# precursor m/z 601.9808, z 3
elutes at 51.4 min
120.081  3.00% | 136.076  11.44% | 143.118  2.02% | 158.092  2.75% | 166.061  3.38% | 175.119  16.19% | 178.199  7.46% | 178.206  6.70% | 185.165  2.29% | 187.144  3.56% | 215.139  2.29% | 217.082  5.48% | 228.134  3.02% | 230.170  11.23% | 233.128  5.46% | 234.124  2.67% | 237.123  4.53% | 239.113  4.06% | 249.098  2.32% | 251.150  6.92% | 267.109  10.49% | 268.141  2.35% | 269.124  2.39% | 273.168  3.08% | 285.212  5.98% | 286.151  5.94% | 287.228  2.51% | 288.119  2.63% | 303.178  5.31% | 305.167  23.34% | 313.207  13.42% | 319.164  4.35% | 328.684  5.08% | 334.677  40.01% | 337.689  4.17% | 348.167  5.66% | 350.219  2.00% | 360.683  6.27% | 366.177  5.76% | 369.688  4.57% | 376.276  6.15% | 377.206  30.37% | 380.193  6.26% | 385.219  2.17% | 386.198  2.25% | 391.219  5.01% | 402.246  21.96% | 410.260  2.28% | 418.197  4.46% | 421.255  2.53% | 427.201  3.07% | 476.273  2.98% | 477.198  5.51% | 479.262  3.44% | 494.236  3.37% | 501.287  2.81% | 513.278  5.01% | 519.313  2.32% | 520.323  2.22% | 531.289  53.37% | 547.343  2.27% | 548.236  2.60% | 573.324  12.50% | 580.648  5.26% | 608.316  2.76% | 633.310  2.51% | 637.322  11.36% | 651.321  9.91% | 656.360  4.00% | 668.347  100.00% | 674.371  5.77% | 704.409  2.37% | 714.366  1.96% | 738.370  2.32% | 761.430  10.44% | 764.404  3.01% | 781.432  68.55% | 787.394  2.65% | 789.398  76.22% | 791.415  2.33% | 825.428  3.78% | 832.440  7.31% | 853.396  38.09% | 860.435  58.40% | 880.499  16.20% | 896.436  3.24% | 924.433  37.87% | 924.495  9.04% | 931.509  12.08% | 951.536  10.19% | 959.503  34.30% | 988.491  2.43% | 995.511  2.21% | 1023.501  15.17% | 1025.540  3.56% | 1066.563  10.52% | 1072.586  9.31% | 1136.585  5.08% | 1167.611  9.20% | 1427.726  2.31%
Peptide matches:
1. (tmt)-M(ox)PYTDAVIHEVQR - 0.99
Modified residues: a TMT 6/10/11-plex tag on the N-terminus and oxidation on M1
Elemental formula: C76[13C]4H127N20[15N]O24S
Mass error: +1.0 ppm
Explained intensity: 80%
Backbone bonds with an ion: 11 of 12
Termini: one end was not made by the enzyme
Residues the ladder does not order: P2-Y3
Explained peaks: 136.076 (imm Y); 158.092 (y1-NH3); 175.119 (y1); 217.082 (internal TD); 228.134 (internal VQ); 230.170 (intact tag); 239.113 (internal HE-CO); 249.098 (internal HE-H2O); 251.150 (internal IH); 267.109 (internal HE); 286.151 (y2-NH3); 288.119 (internal TDA); 303.178 (y2); 334.677 (y5++); 348.167 (internal HEV-H2O); 350.219 (internal VIH); 366.177 (internal HEV); 377.206 (b1); 380.193 (internal IHE); 385.219 (y3-NH3); 391.219 (y6++); 402.246 (y3); 410.260 (b2-CH4SO); 421.255 (internal AVIH); 476.273 (y8++); 477.198 (internal PYTD); 479.262 (internal VIHE); 494.236 (internal HEVQ); 513.278 (y4-H2O); 531.289 (y4); 548.236 (internal PYTDA); 573.324 (b3-CH4SO); 580.648 (precursor-CH4SO+++); 637.322 (b3); 651.321 (y5-NH3); 668.347 (y5); 674.371 (b4-CH4SO); 714.366 (y12++); 738.370 (b4); 764.404 (y6-NH3); 781.432 (y6); 789.398 (b5-CH4SO); 853.396 (b5); 860.435 (b6-CH4SO); 880.499 (y7); 896.436 (a6); 924.433 (b6); 951.536 (y8); 959.503 (b7-CH4SO); 995.511 (a7); 1023.501 (b7); 1066.563 (y9); 1072.586 (b8-CH4SO); 1136.585 (b8); 1167.611 (y10); 1427.726 (y12)

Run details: Species of origin: Mus musculus. Experimental condition: run type: fraction series; material: liver; genotype: Hlcs floxed; time: 24 h fasted; tmt mix: eGFP-injected control and iCre-injected Hlcs liver knockout; fraction: 19. Peptides were produced with trypsin as the protease. Note that the data were acquired on Orbitrap Fusion Lumos with HCD fragmentation.